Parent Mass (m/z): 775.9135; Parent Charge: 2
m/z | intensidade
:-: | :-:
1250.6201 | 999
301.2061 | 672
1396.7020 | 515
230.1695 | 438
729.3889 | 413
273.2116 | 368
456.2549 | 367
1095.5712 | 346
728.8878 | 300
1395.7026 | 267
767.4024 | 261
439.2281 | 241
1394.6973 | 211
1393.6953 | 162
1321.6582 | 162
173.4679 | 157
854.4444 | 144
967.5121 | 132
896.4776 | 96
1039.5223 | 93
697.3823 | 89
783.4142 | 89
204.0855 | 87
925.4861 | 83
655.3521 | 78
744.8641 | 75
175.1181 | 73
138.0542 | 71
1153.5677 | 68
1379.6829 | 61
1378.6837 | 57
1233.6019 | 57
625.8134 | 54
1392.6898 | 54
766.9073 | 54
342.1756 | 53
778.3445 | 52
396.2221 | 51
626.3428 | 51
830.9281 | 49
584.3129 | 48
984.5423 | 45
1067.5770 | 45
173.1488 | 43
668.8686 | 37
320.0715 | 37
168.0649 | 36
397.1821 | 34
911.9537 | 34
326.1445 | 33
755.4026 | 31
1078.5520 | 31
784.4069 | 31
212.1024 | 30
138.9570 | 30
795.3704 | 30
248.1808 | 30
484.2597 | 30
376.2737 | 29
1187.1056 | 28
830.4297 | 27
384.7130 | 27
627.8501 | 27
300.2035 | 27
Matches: {"(tmt)-APNNAAQAQPPSR": 0.99}
Modifications: a TMT 6/10/11-plex tag on the N-terminus | Elemental formula: C62[13C]4H108N21[15N]O21 | Calculated monoisotopic mass: 1549.8164 Da | Precursor mass error: -2.5 ppm | Source protein: non-specific serine/threonine protein kinase (CTHT_0023350, G0S4S4) | Protein positions: 475-487 | Species: Chaetomium thermophilum | Order not shown by the fragments: P10-S12
Peaks accounted for:
175.12 y1
212.10 int PN
230.17 whole tag
273.21 a1
301.21 b1
326.14 int PNN
342.18 y3-NH3
397.18 int PNNA
439.23 y4-NH3
456.25 y4
584.31 y5
625.81 y12++
626.34 b4
655.35 y6
697.38 b5
766.91 prec-H2O++
767.40 prec-NH3++
783.41 y7
854.44 y8
896.48 b7
925.49 y9
967.51 b8
1039.52 y10
1067.58 a9
1078.55 b9-NH3
1095.57 b9
1153.57 y11
1233.60 y12-NH3
1250.62 y12

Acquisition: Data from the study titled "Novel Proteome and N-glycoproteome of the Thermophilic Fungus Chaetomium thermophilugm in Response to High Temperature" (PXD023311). Sample from Thermochaetoides thermophila. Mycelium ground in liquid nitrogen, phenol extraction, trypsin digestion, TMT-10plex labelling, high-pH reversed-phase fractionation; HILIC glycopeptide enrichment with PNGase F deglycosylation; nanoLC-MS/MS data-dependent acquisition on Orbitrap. Sample details: strain: CGMCC 3.17990; material: mycelium; medium: CCM medium; time: 3 days growth; temperature: 30, 50 and 55 °C mixed in one TMT set; fraction: 5. The enzyme used for digestion was trypsin. Recorded with HCD fragmentation (instrument: Q Exactive Plus).